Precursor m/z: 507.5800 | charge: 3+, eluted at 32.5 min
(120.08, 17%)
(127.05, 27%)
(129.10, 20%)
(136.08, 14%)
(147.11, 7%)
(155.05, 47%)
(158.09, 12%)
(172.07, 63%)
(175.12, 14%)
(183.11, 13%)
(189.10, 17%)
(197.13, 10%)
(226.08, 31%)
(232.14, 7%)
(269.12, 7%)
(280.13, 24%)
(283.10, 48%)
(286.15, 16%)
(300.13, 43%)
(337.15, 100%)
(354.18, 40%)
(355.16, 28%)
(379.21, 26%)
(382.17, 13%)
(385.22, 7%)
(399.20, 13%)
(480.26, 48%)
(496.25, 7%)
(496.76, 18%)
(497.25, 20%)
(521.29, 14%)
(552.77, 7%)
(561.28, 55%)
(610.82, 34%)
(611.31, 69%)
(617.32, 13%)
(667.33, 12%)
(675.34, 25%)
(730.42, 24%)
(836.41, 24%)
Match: GNEVERPQMTFGR
Confidence: 65%
Not ruled out: GNQ(+0.98)VERPQMTFGR (prob. 20%); GNQVERPQMTFGR via the M+1 peak (prob. 5%)
Fragment ions (best match): {"172.07": "b2", "561.28": "y9(2+)", "283.10": "b3-H2O", "480.26": "y4", "155.05": "b2-NH3", "610.82": "y10(2+)", "379.21": "y3", "675.34": "y11(2+)", "836.41": "y7", "496.76": "y8(2+)", "120.08": "immonium F", "286.15": "int. ER", "175.12": "y1", "382.17": "b4-H2O", "158.09": "y1-NH3", "552.77": "y9-NH3(2+)", "385.22": "int. VER", "232.14": "y2"}

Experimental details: The sample analysed here came from Homo sapiens. Enzyme used for proteolysis: trypsin. Tandem mass spectra were obtained by HCD.